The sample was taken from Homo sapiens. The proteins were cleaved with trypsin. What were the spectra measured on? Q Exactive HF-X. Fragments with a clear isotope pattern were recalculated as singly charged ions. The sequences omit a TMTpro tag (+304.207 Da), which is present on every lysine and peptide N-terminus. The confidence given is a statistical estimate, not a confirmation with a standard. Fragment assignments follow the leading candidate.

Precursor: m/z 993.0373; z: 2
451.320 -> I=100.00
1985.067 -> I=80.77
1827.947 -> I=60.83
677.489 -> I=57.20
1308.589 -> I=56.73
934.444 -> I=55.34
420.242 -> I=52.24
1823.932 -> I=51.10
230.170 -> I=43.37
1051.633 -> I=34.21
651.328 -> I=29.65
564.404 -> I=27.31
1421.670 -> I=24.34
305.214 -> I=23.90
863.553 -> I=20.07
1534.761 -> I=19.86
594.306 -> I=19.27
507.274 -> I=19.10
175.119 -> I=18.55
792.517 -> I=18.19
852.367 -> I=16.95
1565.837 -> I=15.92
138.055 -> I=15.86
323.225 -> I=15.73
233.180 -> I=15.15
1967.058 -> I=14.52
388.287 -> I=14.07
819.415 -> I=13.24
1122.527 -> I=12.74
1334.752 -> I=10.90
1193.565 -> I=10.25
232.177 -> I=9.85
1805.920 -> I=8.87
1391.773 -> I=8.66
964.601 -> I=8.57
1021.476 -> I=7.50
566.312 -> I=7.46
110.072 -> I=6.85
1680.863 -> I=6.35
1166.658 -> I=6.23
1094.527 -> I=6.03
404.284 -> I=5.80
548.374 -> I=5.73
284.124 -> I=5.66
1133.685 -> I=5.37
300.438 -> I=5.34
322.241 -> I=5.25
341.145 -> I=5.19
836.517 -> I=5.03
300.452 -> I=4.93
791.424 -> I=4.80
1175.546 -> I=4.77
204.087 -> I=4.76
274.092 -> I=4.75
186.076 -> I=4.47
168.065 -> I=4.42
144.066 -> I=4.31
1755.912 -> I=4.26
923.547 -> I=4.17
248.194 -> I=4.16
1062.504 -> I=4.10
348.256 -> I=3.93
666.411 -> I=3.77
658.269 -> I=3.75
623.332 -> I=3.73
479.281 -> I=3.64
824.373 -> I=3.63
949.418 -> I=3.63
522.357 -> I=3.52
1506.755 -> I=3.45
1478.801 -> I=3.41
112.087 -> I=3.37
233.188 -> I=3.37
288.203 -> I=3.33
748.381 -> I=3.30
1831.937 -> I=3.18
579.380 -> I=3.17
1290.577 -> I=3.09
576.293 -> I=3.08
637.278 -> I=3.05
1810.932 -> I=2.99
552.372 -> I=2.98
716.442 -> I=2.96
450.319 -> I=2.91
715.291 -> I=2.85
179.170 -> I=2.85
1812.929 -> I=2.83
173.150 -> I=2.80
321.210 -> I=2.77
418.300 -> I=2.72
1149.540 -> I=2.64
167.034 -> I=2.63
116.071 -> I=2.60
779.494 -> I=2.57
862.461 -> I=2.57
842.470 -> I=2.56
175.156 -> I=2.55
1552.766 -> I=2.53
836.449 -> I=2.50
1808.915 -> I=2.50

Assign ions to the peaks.
284.124,internal PAN[+0.9840]
305.214,intact tag
341.145,internal GPAN[+0.9840]
420.242,b1
451.320,y1
479.281,a2
507.274,b2
564.404,y2
566.312,a3
576.293,b3-H2O
594.306,b3
623.332,a4
651.328,b4
677.489,y3
748.381,b5
791.424,a6
792.517,y4
819.415,b6
863.553,y5
934.444,b7
964.601,y6
1021.476,b8
1051.633,y7
1094.527,a9
1122.527,b9
1166.658,y8
1175.546,b10-H2O
1193.565,b10
1290.577,b11-H2O
1308.589,b11
1334.752,y10
1391.773,y11
1421.670,b12
1478.801,y12
1506.755,a13
1534.761,b13
1565.837,y13
1985.067,precursor

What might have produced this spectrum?
DSSGPAN[+0.9840]STADLLK
Confidence in the match: 99%
Runners-up: none

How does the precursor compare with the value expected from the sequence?
The theoretical value, m/z 993.0378, yields a relative error of -0.5 ppm.

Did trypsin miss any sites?
No missed sites.